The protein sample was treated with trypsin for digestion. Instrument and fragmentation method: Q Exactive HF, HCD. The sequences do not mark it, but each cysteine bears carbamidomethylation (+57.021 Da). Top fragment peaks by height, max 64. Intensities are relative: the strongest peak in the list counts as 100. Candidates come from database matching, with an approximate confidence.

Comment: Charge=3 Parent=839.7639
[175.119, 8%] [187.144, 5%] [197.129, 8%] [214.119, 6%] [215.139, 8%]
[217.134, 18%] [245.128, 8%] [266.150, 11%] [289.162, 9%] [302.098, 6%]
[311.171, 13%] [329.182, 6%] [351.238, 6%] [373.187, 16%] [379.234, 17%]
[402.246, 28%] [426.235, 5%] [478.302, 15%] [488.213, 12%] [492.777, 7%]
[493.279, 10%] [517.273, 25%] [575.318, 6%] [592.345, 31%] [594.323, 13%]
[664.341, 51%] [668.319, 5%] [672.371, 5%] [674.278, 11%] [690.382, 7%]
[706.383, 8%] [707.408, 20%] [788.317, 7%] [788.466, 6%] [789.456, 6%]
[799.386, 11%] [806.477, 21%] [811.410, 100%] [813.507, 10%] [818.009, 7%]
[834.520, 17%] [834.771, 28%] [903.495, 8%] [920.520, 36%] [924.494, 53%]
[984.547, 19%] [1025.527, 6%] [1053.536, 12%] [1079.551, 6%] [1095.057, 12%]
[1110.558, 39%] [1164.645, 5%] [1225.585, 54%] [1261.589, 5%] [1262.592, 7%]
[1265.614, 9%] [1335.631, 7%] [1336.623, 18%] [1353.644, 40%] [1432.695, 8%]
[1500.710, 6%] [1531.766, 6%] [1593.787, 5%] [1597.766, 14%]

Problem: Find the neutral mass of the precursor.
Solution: That works out to 2516.270 Da: (m/z − 1.00728) × 3.

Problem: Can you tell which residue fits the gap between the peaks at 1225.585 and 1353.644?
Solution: The observed gap, 128.059, agrees with the residue mass of glutamine (Q), 128.059.

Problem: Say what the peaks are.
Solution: y6 at 811.410, y10 at 1225.585, y7 at 924.494, y5 at 664.341, y11 at 1353.644, y9 at 1110.558, b9 at 920.520, PPAIVN internal at 592.345, y3 at 402.246, y4 at 517.273, b8 at 806.477, b7 at 707.408, y11-NH3 at 1336.623, PF-CO internal at 217.134, PPAI internal at 379.234, PFQ internal at 373.187, PPAIV internal at 478.302, y13 at 1597.766, b6 at 594.323, b3-H2O at 311.171, PFQD internal at 488.213, y8 at 1053.536, y19++ at 1095.057, PFQDGE internal at 674.278, PPA internal at 266.150, y13++ at 799.386, y2 at 289.162, y1 at 175.119, b2-H2O at 197.129, PF internal at 245.128, b2 at 215.139, b9-NH3 at 903.495, b7-NH3 at 690.382, y11-H2O at 1335.631, y12 at 1500.710, VN internal at 214.119, b8-H2O at 788.466, DGE internal at 302.098, b3 at 329.182, b8-NH3 at 789.456, y11-H2O++ at 668.319, b11 at 1164.645, a2 at 187.144, b15 at 1593.787, b4 at 426.235

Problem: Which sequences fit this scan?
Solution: ITNPPAIVNPFQDGEIFFDLNR
Confidence: 0.99
Alternatives: none close

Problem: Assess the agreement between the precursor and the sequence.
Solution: A theoretical m/z of 839.7639 puts the error at 0.0 ppm.

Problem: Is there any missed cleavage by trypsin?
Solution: No missed cleavages.